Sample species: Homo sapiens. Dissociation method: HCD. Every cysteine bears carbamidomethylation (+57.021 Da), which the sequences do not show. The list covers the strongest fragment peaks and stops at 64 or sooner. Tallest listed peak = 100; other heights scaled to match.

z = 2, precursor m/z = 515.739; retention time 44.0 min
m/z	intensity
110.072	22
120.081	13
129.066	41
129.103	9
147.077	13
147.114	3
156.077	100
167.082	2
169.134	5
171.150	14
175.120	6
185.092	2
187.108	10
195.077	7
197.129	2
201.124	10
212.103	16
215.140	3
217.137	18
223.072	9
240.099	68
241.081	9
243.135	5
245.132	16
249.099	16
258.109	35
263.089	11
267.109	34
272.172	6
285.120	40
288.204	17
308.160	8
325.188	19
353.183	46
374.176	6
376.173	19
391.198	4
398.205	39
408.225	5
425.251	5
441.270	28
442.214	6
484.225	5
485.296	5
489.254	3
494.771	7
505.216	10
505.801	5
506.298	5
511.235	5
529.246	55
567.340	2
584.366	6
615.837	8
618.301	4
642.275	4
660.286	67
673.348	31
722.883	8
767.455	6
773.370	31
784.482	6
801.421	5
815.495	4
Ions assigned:
- y1 +H, 156.077
- y2 +E, 285.120
- y3 +L, 398.205
- y4 +M, 529.246
- y5 +M, 660.286
- y6 +I, 773.370
- b2 +EQ, 258.109
- y2-H2O, 267.109
- y4-H2O, 511.235
- y5-H2O, 642.275
- y7-H2O(2+), 442.214
- b2-H2O, 240.099
- b2-NH3, 241.081
- b3-H2O, 353.183
- b4-H2O, 484.225
- int. LE-CO, 215.140
- int. IM-CO, 217.137
- int. LE, 243.135
- int. IM, 245.132
- int. MM, 263.089
- int. MLE, 374.176
- int. IMM, 376.173
- int. MMLE, 505.216
- imm(H), 110.072
First choice: EQIMMLEH
Match confidence: firm, 99%
Close rivals: none in contention
Theoretical neutral mass: 1029.4623 Da
Intensity explained: 64%
Bond coverage: 6 of 7
Protein's organism: Homo sapiens
Stretches of unproven order: E1-Q2